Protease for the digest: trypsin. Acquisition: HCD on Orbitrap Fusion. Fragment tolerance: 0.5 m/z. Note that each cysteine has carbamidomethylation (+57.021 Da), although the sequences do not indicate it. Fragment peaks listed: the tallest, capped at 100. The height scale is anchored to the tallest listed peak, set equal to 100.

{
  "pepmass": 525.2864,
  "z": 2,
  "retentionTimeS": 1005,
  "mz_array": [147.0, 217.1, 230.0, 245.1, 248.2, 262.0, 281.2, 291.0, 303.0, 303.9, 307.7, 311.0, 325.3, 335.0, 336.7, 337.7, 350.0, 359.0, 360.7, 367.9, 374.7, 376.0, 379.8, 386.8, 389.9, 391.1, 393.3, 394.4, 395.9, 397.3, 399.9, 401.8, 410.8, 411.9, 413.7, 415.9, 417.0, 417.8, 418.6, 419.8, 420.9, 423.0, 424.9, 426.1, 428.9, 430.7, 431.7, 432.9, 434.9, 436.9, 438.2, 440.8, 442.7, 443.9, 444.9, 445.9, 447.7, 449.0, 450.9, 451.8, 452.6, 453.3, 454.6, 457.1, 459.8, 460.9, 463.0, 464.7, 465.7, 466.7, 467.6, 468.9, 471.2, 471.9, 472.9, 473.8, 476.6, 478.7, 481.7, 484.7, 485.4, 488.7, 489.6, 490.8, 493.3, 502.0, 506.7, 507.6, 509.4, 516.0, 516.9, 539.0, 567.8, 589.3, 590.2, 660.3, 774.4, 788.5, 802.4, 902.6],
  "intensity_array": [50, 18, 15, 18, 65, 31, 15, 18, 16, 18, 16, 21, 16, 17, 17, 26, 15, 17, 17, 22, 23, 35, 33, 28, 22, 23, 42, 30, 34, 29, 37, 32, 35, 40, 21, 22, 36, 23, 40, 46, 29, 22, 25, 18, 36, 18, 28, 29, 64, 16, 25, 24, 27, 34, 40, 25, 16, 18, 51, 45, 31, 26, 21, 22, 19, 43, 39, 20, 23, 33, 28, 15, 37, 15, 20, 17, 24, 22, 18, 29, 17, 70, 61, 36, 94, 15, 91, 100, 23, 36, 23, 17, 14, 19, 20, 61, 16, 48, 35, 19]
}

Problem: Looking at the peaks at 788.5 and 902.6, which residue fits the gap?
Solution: The difference is 114.1, which corresponds to asparagine (N), residue mass 114.0.

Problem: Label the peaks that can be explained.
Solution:
147.0  y1
245.1  b2-NH3
248.2  y2
262.0  b2
389.9  b3
516.0  precursor-H2O^2
589.3  y5
590.2  b5
660.3  y6
788.5  y7
802.4  b7
902.6  y8

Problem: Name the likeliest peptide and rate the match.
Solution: M(+15.99)NKAELVTK - 99%

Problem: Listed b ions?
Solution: b2, b3, b5 and b7.

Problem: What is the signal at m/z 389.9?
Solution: m/z 389.9, ion b3, the first 3 residues (MNK), charge 1+.

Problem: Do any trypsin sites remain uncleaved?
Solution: The number of missed sites is 1: after K3.

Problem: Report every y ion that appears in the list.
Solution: y1, y2, y5, y6, y7 and y8.